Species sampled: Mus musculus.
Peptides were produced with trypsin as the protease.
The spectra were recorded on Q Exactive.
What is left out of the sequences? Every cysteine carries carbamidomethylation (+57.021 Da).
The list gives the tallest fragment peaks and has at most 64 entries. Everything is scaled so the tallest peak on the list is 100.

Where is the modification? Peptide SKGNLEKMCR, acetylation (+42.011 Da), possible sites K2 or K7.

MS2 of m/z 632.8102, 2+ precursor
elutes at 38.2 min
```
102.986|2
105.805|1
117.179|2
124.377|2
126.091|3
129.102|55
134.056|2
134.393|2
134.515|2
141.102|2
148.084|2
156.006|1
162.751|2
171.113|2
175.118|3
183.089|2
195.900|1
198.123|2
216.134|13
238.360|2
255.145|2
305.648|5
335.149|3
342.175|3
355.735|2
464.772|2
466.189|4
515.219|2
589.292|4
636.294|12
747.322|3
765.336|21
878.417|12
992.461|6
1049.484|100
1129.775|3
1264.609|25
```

Site assignment: K7 (SKGNLEK[+42.0106]MCR). There is a fit between b(2)+ at 216.134, y(5)+ at 765.336 and y(8)+ at 1049.484 and K7, and none between b(2)+ at 216.134, y(5)+ at 765.336 and y(8)+ at 1049.484 and K2.

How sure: confident
Marked peaks: [(126.091, "immonium K(ac)-NH3"), (175.118, "y(1)+"), (198.123, "b(2)-H2O+"), (216.134, "b(2)+"), (255.145, "b(3)-H2O+"), (335.149, "y(2)+"), (466.189, "y(3)+"), (589.292, "y(9)++"), (636.294, "y(4)+"), (747.322, "y(5)-H2O+"), (765.336, "y(5)+"), (878.417, "y(6)+"), (992.461, "y(7)+"), (1049.484, "y(8)+"), (1264.609, "p+")]